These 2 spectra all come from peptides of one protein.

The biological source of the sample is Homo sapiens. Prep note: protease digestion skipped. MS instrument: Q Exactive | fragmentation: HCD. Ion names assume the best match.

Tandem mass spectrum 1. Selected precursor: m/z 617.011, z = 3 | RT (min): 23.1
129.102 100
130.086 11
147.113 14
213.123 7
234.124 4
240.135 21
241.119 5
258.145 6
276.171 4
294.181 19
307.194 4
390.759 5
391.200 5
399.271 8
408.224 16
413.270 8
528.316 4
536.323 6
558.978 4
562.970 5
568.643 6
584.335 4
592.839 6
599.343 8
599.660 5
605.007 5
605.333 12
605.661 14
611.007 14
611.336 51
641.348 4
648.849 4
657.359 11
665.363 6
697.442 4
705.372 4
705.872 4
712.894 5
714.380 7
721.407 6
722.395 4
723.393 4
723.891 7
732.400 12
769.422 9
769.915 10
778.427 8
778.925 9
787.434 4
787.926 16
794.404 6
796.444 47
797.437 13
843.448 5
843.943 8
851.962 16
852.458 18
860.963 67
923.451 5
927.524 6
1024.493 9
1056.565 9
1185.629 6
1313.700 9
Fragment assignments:
ion	m/z
y1-18	129.102
y1-17	130.086
y1	147.113
b2-18	240.135
b2-17	241.119
b2	258.145
y2-18	276.171
y2	294.181
b5^2	307.194
y3-17	391.200
y3	408.224
b7^2	413.270
b9^2	528.316
y4	536.323
b10^2	592.839
precursor-18^3	611.007
precursor-17^3	611.336
b11-17^2	648.849
b11^2	657.359
y5	665.363
b12-17^2	712.894
b12^2	721.407
y12-18^2	723.393
y12-17^2	723.891
y12^2	732.400
b13-18^2	769.422
b13-17^2	769.915
b13^2	778.427
b13^2+i	778.925
y13-18^2	787.434
y13-17^2	787.926
y6	794.404
y13^2	796.444
b14-17^2	843.448
b14-17^2+i	843.943
b14^2	851.962
y14-17^2	852.458
y14^2	860.963
y7	923.451
y8	1024.493
b11	1313.700
What it could be:
  KEKARVITEEEKNFK	confident

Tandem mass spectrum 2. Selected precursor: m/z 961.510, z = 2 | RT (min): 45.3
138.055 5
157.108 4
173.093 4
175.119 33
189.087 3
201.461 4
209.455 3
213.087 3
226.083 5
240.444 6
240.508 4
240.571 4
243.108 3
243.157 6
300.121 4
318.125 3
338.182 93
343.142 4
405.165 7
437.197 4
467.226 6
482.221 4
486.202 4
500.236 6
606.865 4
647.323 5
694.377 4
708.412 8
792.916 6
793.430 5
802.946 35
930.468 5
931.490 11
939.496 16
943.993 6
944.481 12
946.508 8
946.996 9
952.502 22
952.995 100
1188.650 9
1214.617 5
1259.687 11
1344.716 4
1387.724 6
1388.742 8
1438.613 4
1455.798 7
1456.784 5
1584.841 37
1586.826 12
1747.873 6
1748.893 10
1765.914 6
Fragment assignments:
ion	m/z
y1-18	157.108
y1	175.119
b2	189.087
b3-18	300.121
b3	318.125
y2	338.182
b4	405.165
y3	467.226
b5-18	500.236
y11-17^2	694.377
y5	708.412
b14^2	792.916
y13^2	802.946
b9	930.468
precursor-18^2	952.502
precursor-17^2	952.995
y9-17	1188.650
b11	1214.617
y10-17	1259.687
y11-17	1387.724
b13	1455.798
b14	1584.841
b15	1747.873
What it could be:
  STESLQANVQRLKEYR	confident

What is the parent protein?
Large ribosomal subunit protein eL13 (RPL13, P26373).

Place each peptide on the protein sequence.
STESLQANVQRLKEYR (106-121), KEKARVITEEEKNFK (163-177).

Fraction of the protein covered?
Covered residues: 31/211 (15%).